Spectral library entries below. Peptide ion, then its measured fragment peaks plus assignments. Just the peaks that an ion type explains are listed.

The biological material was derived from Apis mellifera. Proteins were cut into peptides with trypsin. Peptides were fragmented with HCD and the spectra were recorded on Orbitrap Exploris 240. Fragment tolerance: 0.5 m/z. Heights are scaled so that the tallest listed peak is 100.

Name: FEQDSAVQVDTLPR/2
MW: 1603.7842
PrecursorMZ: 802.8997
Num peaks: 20
175.3 34 y1
249.2 69 a2
255.3 35 y2-NH3
272.3 70 y2
277.1 45 b2
385.3 43 y3
486.4 100 y4
487.3 26 y4 M+1
601.4 47 y5
700.5 44 y6
828.6 91 y7
829.5 30 y7 M+1
927.6 74 y8
928.6 29 y8 M+1
998.7 46 y9
999.7 19 y9 M+1
1085.7 60 y10
1086.7 26 y10 M+1
1200.8 52 y11
1201.8 30 y11 M+1
Confidence: firm, 99%

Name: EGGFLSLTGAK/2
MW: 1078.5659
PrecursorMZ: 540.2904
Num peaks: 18
120.1 100 Imm-F
129.2 14 y1-H2O
147.2 17 y1
159.2 10 a2
169.1 15 b2-H2O
187.2 8 b2
201.2 12 y2-NH3
218.2 9 y2
244.2 9 b3
275.2 28 y3
345.2 40 y7^2
373.2 14 b4-H2O
376.3 31 y4
489.3 13 y5
576.4 59 y6
577.4 15 y6 M+1
689.5 33 y7
690.5 13 y7 M+1
Confidence: firm, 99%

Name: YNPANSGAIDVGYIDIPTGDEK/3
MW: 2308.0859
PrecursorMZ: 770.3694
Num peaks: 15
258.3 9 y2-H2O
261.2 7 b2-NH3
276.2 12 y2
278.2 17 b2
448.3 14 y4
549.3 10 y5
628.4 12 y6-H2O
646.4 100 y6
758.4 8 b8-NH3
759.5 23 y7
760.4 7 y7 M+1
775.4 8 b8
874.5 27 y8
987.6 14 y9
1207.7 8 y11
Confidence: firm, 99%

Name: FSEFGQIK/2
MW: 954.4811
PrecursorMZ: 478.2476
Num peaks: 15
129.2 31 y1-H2O
147.2 37 y1
207.2 100 a2
217.2 56 b2-H2O
235.2 26 b2
260.2 46 y2
346.2 18 b3-H2O
364.2 17 b3
445.3 56 y4
446.2 21 y4 M+1
592.4 61 y5
593.4 16 y5 M+1
721.5 31 y6
808.5 49 y7
809.5 21 b7
Confidence: firm, 99%

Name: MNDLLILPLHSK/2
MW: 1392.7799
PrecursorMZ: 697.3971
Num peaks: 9
129.2 46 y1-H2O
147.2 31 y1
246.2 33 b2
361.2 100 b3
371.3 60 y3
474.2 30 b4
581.4 99 y5
582.4 27 y5 M+1
694.5 57 y6
Confidence: firm, 99%